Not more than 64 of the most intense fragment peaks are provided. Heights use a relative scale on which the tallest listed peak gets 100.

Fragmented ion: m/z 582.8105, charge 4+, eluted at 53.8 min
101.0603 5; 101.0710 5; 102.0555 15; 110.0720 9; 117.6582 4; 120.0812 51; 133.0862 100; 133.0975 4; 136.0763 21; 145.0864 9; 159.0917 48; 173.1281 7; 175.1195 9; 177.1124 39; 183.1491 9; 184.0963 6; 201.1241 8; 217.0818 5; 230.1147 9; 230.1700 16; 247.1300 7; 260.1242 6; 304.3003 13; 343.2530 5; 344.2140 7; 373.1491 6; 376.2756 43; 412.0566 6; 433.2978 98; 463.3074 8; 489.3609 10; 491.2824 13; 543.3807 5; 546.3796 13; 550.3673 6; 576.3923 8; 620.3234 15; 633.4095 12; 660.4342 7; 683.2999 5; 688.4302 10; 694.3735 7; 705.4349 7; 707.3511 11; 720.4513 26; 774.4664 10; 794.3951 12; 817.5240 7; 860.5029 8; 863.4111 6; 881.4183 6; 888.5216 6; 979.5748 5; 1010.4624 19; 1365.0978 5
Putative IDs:
  [+229.1629]-NFESSSEWADLISSLGK[+229.1629] (secure)
Modified residues: a TMT 6/10/11-plex tag on the N-terminus and a TMT 6/10/11-plex tag on K17
Elemental formula: C98[13C]8H164N22[15N]2O34
Calculated mass: 2327.2051 Da
Precursor mass error: +3.3 ppm
Bonds covered: 12 of 16
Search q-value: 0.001
Observed mass: 2327.213 Da
Marked peaks:
101.0603 5 [none]; 101.0710 5 [none]; 102.0555 15 [E immonium]; 110.0720 9 [none]; 117.6582 4 [none]; 120.0812 51 [F immonium]; 133.0862 100 [none]; 133.0975 4 [none]; 136.0763 21 [none]; 145.0864 9 [none]; 159.0917 48 [W immonium]; 173.1281 7 [internal IS-CO]; 175.1195 9 [none]; 177.1124 39 [none]; 183.1491 9 [none]; 184.0963 6 [none]; 201.1241 8 [internal IS]; 217.0818 5 [internal ES]; 230.1147 9 [none]; 230.1700 16 [cleaved tag]; 247.1300 7 [none]; 260.1242 6 [none]; 304.3003 13 [none]; 343.2530 5 [none]; 344.2140 7 [b1]; 373.1491 6 [internal WAD]; 376.2756 43 [y1]; 412.0566 6 [none]; 433.2978 98 [y2]; 463.3074 8 [none]; 489.3609 10 [none]; 491.2824 13 [b2]; 543.3807 5 [none]; 546.3796 13 [y3]; 550.3673 6 [none]; 576.3923 8 [none]; 620.3234 15 [b3]; 633.4095 12 [y4]; 660.4342 7 [none]; 683.2999 5 [none]; 688.4302 10 [none]; 694.3735 7 [none]; 705.4349 7 [none]; 707.3511 11 [b4]; 720.4513 26 [y5]; 774.4664 10 [none]; 794.3951 12 [b5]; 817.5240 7 [none]; 860.5029 8 [none]; 863.4111 6 [b6-H2O]; 881.4183 6 [b6]; 888.5216 6 [none]; 979.5748 5 [none]; 1010.4624 19 [b7]; 1365.0978 5 [none]

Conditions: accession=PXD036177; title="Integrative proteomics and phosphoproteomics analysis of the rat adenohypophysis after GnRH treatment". Material from Rattus norvegicus was analysed. Sample details: material: adenohypophysis; multiplexed conditions: negative control and GnRH (gonadorelin) treated. Proteolytic enzyme: trypsin. Note that the data were acquired on Q Exactive HF with HCD fragmentation.